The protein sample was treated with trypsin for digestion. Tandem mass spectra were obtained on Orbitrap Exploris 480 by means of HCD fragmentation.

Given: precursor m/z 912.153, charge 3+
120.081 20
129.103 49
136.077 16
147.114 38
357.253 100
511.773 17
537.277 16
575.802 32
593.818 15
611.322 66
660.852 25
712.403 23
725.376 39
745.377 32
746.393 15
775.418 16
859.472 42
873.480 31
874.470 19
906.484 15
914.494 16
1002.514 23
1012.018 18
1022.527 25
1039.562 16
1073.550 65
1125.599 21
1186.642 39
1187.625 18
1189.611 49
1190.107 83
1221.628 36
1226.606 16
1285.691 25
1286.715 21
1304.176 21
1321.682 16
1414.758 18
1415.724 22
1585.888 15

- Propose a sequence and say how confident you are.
  KGVAENLFYQAVEVLAEKSGEDPLK, probability 0.99

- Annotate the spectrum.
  {"147.11": "y1", "357.25": "y3", "745.38": "y7", "873.48": "y8", "1002.51": "y9", "1073.55": "y10", "537.28": "y10 2+", "1186.64": "y11", "593.82": "y11 2+", "1285.69": "y12", "1414.76": "y13", "1012.02": "y18 2+", "1125.60": "y20 2+", "1190.11": "y21 2+", "712.40": "b7", "859.47": "b8", "1022.53": "b9", "511.77": "b9 2+", "575.80": "b10 2+", "1221.63": "b11", "611.32": "b11 2+", "660.85": "b12 2+", "725.38": "b13 2+", "1189.61": "b22 2+", "129.10": "y1-H2O", "906.48": "precursor-NH3 3+", "120.08": "imm. F", "136.08": "imm. Y"}

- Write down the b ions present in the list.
  b7, b8, b9, b10, b11, b12, b13 and b22.

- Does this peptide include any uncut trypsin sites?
  The chain stayed uncut after K1 and K18, which makes 2.

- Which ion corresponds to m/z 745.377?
  The m/z 745.377 peak is y7, meaning the last 7 residues (SGEDPLK), charge 1+.

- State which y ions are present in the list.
  y1, y3, y7, y8, y9, y10, y11, y12, y13, y18, y20 and y21.